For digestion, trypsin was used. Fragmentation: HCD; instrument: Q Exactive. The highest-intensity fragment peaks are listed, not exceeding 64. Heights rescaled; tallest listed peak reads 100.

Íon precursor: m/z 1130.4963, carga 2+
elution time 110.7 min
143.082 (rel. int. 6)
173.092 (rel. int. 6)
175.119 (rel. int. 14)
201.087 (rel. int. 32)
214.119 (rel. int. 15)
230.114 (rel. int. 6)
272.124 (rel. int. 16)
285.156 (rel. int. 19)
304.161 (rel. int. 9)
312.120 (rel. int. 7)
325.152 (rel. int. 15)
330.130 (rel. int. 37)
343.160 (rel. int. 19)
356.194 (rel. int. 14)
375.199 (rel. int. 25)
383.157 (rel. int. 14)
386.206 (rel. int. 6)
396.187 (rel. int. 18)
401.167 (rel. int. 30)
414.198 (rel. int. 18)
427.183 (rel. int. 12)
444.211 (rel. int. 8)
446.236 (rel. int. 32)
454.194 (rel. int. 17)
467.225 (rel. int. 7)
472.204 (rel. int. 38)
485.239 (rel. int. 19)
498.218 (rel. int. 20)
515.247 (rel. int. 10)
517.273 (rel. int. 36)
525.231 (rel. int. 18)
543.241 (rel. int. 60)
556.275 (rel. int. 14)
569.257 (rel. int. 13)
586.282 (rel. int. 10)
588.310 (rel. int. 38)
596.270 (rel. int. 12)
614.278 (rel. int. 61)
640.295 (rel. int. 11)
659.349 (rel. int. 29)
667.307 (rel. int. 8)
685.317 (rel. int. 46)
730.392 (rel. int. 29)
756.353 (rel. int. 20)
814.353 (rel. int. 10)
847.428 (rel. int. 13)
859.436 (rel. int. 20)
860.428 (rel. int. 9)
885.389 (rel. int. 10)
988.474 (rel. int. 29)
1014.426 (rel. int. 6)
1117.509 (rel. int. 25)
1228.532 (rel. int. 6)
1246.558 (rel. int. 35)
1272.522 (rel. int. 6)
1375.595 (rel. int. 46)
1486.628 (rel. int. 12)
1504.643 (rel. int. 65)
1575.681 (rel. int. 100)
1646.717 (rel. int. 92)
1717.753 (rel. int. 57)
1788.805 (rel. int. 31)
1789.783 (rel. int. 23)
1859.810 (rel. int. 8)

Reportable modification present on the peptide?
None.

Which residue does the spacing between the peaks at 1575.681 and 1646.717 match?
Peak-to-peak difference 71.036; matches alanine (A), residue mass 71.037.

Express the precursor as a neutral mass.
2258.978 Da, from (m/z − 1.00728) × 2.

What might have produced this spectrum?
AEEAAAAAAEEEEEEAAAAAAER
How sure: confident

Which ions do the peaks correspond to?
y15 = 1575.68 | y16 = 1646.72 | y14 = 1504.64 | b7 = 614.28 | b6 = 543.24 | y17 = 1717.75 | y13 = 1375.60 | b8 = 685.32 | b5 = 472.20 | y6 = 588.31 | b3 = 330.13 | y5 = 517.27 | y12 = 1246.56 | b2 = 201.09 | y4 = 446.24 | y18 = 1788.81 | b4 = 401.17 | y8 = 730.39 | y7 = 659.35 | y10 = 988.47 | y11 = 1117.51 | y3 = 375.20 | b9 = 756.35 | internal AAAA = 285.16 | internal EAAA = 343.16 | b6-H2O = 525.23 | b5-H2O = 454.19 | internal EAA = 272.12 | internal AAA = 214.12 | y1 = 175.12 | b4-H2O = 383.16 | b7-H2O = 596.27 | y14-H2O = 1486.63 | b10 = 885.39 | a6 = 515.25 | a7 = 586.28 | y2 = 304.16 | b8-H2O = 667.31 | a5 = 444.21 | b3-H2O = 312.12 | b13 = 1272.52 | a2 = 173.09 | internal AA = 143.08

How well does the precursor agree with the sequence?
The mass error is +0.2 ppm, as the calculated m/z is 1130.4960.